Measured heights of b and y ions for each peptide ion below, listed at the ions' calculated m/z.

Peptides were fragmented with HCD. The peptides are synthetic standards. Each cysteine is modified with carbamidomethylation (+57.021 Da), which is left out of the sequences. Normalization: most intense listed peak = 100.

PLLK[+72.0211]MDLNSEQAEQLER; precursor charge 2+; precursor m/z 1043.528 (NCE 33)
175.119 <29> [y1]
211.144 <100> [b2]
304.162 <11> [y2]
324.228 <36> [b3]
417.246 <11> [y3]
524.344 <45> [b4]
545.304 <21> [y4]
655.385 <11> [b5]
674.347 <12> [y5]
745.384 <20> [y6]
770.412 <21> [b6]
873.442 <21> [y7]
883.496 <5> [b7]
997.539 <3> [b8]
1002.485 <20> [y8]
1089.517 <41> [y9]
1203.560 <59> [y10]
1316.644 <48> [y11]
1431.671 <67> [y12]
1562.712 <66> [y13]
1762.828 <29> [y14]
1875.912 <9> [y15]

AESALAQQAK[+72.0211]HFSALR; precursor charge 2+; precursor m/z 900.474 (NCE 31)
175.119 <87> [y1]
201.087 <61> [b2]
288.119 <46> [b3]
288.203 <20> [y2]
359.156 <26> [b4]
359.240 <19> [y3]
446.272 <24> [y4]
472.240 <33> [b5]
543.277 <32> [b6]
593.341 <40> [y5]
664.857 <72> [y11^2+]
671.336 <17> [b7]
721.399 <13> [y12^2+]
730.399 <20> [y6]
756.918 <11> [y13^2+]
799.394 <25> [b8]
800.434 <6> [y14^2+]
864.955 <13> [y15^2+]
870.432 <5> [b9]
930.516 <39> [y7]
1001.553 <39> [y8]
1129.611 <55> [y9]
1207.607 <9> [b11]
1257.670 <100> [y10]
1328.707 <46> [y11]
1354.675 <6> [b12]
1441.791 <20> [y12]
1599.860 <4> [y14]

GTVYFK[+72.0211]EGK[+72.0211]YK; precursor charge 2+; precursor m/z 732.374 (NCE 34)
147.113 <38> [y1]
159.076 <15> [b2]
258.145 <38> [b3]
310.176 <32> [y2]
421.208 <8> [b4]
448.740 <5> [y6^2+]
510.292 <16> [y3]
522.274 <10> [y7^2+]
567.314 <65> [y4]
568.277 <3> [b5]
603.806 <2> [y8^2+]
696.356 <75> [y5]
896.472 <94> [y6]
1043.541 <100> [y7]
1206.604 <64> [y8]
1305.672 <8> [y9]

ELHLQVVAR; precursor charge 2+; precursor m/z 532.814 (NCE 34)
175.119 <64> [y1]
246.156 <8> [y2]
345.224 <11> [y3]
380.193 <43> [b3]
411.751 <87> [y7^2+]
444.293 <36> [y4]
468.293 <8> [y8^2+]
493.277 <4> [b4]
572.352 <77> [y5]
621.336 <4> [b5]
685.436 <100> [y6]
720.404 <4> [b6]
822.494 <22> [y7]

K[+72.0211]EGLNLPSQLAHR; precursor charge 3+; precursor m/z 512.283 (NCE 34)
156.593 <1> [y2^2+]
175.119 <23> [y1]
192.111 <1> [y3^2+]
248.653 <1> [y4^2+]
312.178 <9> [y2]
312.682 <1> [y5^2+]
330.166 <17> [b2]
356.198 <3> [y6^2+]
383.215 <25> [y3]
387.187 <13> [b3]
404.725 <34> [y7^2+]
461.267 <4> [y8^2+]
496.299 <28> [y4]
500.271 <13> [b4]
518.288 <3> [y9^2+]
603.341 <1> [y11^2+]
614.314 <34> [b5]
624.358 <19> [y5]
711.390 <49> [y6]
727.398 <19> [b6]
808.442 <100> [y7]
921.526 <3> [y8]
1035.569 <3> [y9]
1039.542 <2> [b9]

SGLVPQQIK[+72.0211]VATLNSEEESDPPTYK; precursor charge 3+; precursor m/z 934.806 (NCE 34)
145.061 <1> [b2]
147.113 <5> [y1]
258.145 <36> [b3]
310.176 <4> [y2]
357.213 <8> [b4]
411.224 <2> [y3]
454.266 <2> [b5]
508.277 <8> [y4]
605.329 <100> [y5]
710.383 <3> [b7]
720.356 <3> [y6]
807.388 <4> [y7]
823.467 <3> [b8]
936.431 <4> [y8]
1023.583 <4> [b9]
1065.474 <4> [y9]
1122.652 <2> [b10]
1194.516 <5> [y10]
1281.548 <4> [y11]
1395.591 <4> [y12]